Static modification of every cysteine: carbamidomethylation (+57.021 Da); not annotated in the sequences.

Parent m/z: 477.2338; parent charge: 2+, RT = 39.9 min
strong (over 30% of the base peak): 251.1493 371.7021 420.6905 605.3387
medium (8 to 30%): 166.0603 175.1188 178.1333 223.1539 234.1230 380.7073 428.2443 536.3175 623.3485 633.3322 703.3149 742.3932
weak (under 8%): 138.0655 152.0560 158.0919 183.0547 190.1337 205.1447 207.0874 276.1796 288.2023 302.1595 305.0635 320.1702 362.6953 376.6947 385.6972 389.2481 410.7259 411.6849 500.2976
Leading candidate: LHS(+79.97)FTLR (tentative, 50%); else LHS(+79.97)FTIR (tentative, 50%)
The I/L forms fit the peaks equally well.
Identified fragments under the best match: 158.0919 is y1-NH3, 175.1188 is y1, 223.1539 is a2, 234.1230 is b4-H3PO4++, 251.1493 is b2, 288.2023 is y2, 305.0635 is internal HS(+79.97), 320.1702 is b3-H3PO4, 371.7021 is y6-H3PO4++, 389.2481 is y3, 411.6849 is y6-H2O++, 420.6905 is y6++, 428.2443 is parent-H3PO4++, 536.3175 is y4, 605.3387 is y5-H3PO4, 703.3149 is y5, 742.3932 is y6-H3PO4

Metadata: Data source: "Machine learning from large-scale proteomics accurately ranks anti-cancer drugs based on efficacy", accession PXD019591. The sample material stems from Homo sapiens. The sample: material: cancer cell line. The digest was prepared with trypsin. Recorded on Q Exactive Plus.